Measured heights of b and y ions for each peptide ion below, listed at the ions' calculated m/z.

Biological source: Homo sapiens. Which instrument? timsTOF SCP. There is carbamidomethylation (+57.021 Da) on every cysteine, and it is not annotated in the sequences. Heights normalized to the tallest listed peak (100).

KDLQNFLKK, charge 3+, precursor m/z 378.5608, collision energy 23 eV
244.13	100	b2
275.21	78	y2
357.21	72	b3
388.29	60	y3
485.27	49	b4
503.29	76	y8++
535.36	88	y4
599.31	56	b5
649.40	33	y5
777.46	43	y6

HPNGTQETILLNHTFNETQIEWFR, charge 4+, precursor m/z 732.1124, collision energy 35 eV
319.16	84	y4++
508.27	51	y3
546.28	91	b10++
637.31	54	y4
735.85	29	y11++
750.39	100	y5
861.41	43	y13++
878.45	71	y6
917.95	61	y14++
979.50	86	y7

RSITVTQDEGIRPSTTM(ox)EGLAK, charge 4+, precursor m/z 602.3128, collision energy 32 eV
244.14	42	b2
331.23	39	y3
357.22	32	b3
388.26	28	y4
458.27	79	b4
517.30	33	y5
525.76	52	y10++
544.27	62	b10++
557.34	100	b5
603.81	45	y11++
658.39	25	b6
660.35	34	y12++
664.33	25	y6
688.86	50	y13++
727.39	29	b13++
753.39	33	y14++
770.91	39	b14++
786.45	20	b7
810.90	50	y15++
866.43	36	y8
874.93	33	y16++
901.47	17	b8
925.45	26	y17++
953.46	26	y9

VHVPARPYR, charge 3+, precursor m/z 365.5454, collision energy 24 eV
237.13	57	b2
336.20	39	b3
338.18	52	y2
380.22	100	y6++
429.75	98	y7++
435.24	59	y3
498.28	88	y8++
591.34	36	y4
662.37	66	y5
759.43	44	y6
858.49	27	y7

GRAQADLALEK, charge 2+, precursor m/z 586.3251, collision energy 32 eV
276.16	42	y2
389.24	77	y3
413.23	79	b4
460.28	50	y4
484.26	52	b5
573.36	96	y5
599.29	93	b6
712.37	68	b7
759.42	64	y7
783.41	100	b8
896.49	48	b9
1025.54	49	b10

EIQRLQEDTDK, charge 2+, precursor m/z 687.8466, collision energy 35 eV
262.14	82	y2
363.19	50	y3
371.19	92	b3
478.21	71	y4
527.29	38	b4
607.26	100	y5
640.38	20	b5
735.32	42	y6
768.44	22	b6
848.40	68	y7
897.48	64	b7
1004.50	58	y8
1012.51	51	b8
1113.55	44	b9
1132.56	46	y9
1228.58	58	b10
1245.64	7	y10

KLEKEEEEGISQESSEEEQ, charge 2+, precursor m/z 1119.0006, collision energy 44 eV
371.23	52	b3
499.32	100	b4
534.20	73	y4
621.24	88	y5
708.27	40	y6
757.41	58	b6
886.45	8	b7
1052.40	70	y9

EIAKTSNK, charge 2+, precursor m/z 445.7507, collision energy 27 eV
348.19	27	y3
449.24	50	y4
577.33	25	y5
630.35	22	b6
648.37	100	y6
761.45	39	y7

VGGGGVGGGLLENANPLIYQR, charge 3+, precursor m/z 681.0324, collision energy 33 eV
328.16	61	b5
395.23	50	y6++
427.23	44	b6
452.26	100	y7++
466.24	51	y3
579.32	40	y4
692.41	12	y5
711.38	48	b10
789.46	29	y6
824.46	24	b11
903.50	43	y7
953.51	58	b12

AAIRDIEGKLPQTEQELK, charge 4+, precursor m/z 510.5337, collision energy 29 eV
260.20	21	y2
385.21	13	b7++
477.77	26	b9++
486.75	41	y8++
517.30	26	y4
527.29	23	b5
534.31	35	b10++
543.30	100	y9++
582.84	22	b11++
635.85	41	y11++
640.38	25	b6
646.34	14	y5
646.87	10	b12++
700.38	37	y12++
747.39	30	y6
769.42	3	b7
826.44	25	b8
875.45	15	y7
954.54	36	b9
972.50	26	y8
1067.62	6	b10
1085.58	20	y9